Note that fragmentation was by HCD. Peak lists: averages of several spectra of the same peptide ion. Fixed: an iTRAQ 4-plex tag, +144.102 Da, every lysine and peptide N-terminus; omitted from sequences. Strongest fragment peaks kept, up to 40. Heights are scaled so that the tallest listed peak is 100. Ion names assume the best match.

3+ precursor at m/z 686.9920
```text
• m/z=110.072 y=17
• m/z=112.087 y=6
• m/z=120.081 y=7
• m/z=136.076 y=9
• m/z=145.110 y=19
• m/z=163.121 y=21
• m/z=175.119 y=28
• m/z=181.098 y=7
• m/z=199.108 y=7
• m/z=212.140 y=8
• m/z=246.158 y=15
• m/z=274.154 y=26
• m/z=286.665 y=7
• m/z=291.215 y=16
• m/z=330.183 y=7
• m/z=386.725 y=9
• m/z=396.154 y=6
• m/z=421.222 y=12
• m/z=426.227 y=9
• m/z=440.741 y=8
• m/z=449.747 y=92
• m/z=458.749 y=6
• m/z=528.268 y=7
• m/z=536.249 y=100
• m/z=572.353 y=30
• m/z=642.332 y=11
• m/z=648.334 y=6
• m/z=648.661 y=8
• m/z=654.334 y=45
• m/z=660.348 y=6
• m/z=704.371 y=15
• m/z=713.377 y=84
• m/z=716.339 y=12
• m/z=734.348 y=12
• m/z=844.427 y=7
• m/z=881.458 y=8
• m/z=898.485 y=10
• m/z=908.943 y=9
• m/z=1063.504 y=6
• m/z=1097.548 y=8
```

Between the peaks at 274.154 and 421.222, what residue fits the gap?
Gap: 147.068 | Match: phenylalanine (F) | Residue mass: 147.068

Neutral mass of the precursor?
By the relation M = (m/z − 1.00728) × 3, M is 2057.954 Da.

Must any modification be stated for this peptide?
The answer is yes: phosphorylation on S10.

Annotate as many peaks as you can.
y1 = 175.119 | y5++ = 286.665 | y6++ = 330.183 | y7++ = 386.725 | b1 = 274.154 | b2 = 421.222 | b3 = 536.249 | b5 = 734.348 | b8 = 1063.504 | y6-NH3 = 642.332 | y9-H3PO4 = 898.485 | y9-H3PO4++ = 449.747 | y14-H3PO4++ = 713.377 | y16-H3PO4++ = 844.427 | b5-H2O = 716.339 | a1 = 246.158 | prec-H3PO4+++ = 654.334 | int PT-H2O = 181.098 | int PT = 199.108 | int PTITD = 528.268 | immonium R-NH3 = 112.087 | immonium F = 120.081 | whole tag = 145.110

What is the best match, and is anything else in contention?
#1 EFDPTITDGS[Phospho]LSGPSRR | 95%